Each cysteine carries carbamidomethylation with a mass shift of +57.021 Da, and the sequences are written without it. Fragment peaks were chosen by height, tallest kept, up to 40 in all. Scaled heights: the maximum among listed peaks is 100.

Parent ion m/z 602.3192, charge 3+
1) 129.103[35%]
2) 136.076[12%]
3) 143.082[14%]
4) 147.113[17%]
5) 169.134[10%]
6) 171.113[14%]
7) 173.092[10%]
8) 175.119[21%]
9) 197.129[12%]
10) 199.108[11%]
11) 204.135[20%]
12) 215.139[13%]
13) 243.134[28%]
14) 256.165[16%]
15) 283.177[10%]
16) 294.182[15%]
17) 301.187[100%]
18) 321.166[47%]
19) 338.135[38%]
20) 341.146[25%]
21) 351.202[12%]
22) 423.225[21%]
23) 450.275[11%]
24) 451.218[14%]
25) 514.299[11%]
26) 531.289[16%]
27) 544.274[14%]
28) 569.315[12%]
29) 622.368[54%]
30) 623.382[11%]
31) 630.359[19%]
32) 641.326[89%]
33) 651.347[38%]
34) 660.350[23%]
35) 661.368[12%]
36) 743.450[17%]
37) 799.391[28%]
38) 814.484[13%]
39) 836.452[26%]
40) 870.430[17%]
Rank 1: AALETPPVGVAGTPGGEPGK
Confidence: 0.99
Molecular formula: C79H129N21O27
Calculated mass: 1803.9367 Da
Precursor mass error: -0.5 ppm
Share of listed intensity explained: 70%
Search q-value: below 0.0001
Observed mass: 1803.936 Da
Residues the ladder does not order: E4-T5, P6-G9, G12-T13, G15-E17
Annotation:
1) 129.103[35%] <y1-H2O+>
2) 136.076[12%] <unassigned>
3) 143.082[14%] <b2+>
4) 147.113[17%] <y1+>
5) 169.134[10%] <internal PV-CO>
6) 171.113[14%] <internal VA>
7) 173.092[10%] <unassigned>
8) 175.119[21%] <unassigned>
9) 197.129[12%] <internal PV>
10) 199.108[11%] <internal TP>
11) 204.135[20%] <y2+>
12) 215.139[13%] <internal LE-CO>
13) 243.134[28%] <internal LE>
14) 256.165[16%] <b3+>
15) 283.177[10%] <y3-H2O+>
16) 294.182[15%] <internal PPV>
17) 301.187[100%] <y3+>
18) 321.166[47%] <y7++>
19) 338.135[38%] <unassigned>
20) 341.146[25%] <internal PGGE>
21) 351.202[12%] <internal PPVG>
22) 423.225[21%] <unassigned>
23) 450.275[11%] <internal PPVGV>
24) 451.218[14%] <unassigned>
25) 514.299[11%] <unassigned>
26) 531.289[16%] <unassigned>
27) 544.274[14%] <y6+>
28) 569.315[12%] <unassigned>
29) 622.368[54%] <unassigned>
30) 623.382[11%] <unassigned>
31) 630.359[19%] <unassigned>
32) 641.326[89%] <y7+>
33) 651.347[38%] <y15-H2O++>
34) 660.350[23%] <y15++>
35) 661.368[12%] <unassigned>
36) 743.450[17%] <unassigned>
37) 799.391[28%] <y9+>
38) 814.484[13%] <unassigned>
39) 836.452[26%] <b9+>
40) 870.430[17%] <y10+>

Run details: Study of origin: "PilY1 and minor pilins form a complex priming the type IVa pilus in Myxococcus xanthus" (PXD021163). Origin (species): Myxococcus xanthus DK 1622. Recorded for this sample: strain: DK1622 derivative. The sample was digested using trypsin. Spectra from Q Exactive.